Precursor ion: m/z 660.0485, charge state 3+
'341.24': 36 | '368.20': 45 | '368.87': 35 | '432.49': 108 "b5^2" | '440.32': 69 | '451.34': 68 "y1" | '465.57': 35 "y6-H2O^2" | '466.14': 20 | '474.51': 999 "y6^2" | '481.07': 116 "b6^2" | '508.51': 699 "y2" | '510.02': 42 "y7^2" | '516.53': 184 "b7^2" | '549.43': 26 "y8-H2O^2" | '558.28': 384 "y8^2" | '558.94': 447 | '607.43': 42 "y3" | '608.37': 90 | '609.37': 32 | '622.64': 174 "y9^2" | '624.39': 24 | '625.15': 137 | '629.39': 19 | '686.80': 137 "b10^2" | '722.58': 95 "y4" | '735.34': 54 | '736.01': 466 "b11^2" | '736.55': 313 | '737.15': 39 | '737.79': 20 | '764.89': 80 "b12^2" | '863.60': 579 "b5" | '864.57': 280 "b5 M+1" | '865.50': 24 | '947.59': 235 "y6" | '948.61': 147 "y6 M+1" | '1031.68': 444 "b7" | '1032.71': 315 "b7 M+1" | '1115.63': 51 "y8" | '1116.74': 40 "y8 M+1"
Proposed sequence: [+304.2071]-SVMLQPAPQDVGK[+304.2071]
How sure: almost certain
Precursor error: +1.1 ppm
Share of listed intensity explained: 80%
Cleavages seen: 8 of 12
Protein match: S-arrestin (Sag, P20443)
Termini: one end was not made by the enzyme

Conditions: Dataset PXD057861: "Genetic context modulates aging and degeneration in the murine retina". Taxon: Mus musculus. Sample details: material: retina; mixed conditions: nine mouse strains at 4, 12 and 18 months, both sexes, plus pooled carrier channel. Digestion: trypsin. Acquired on Orbitrap Eclipse with CID. MS2 resolution: low (0.5 m/z tolerance).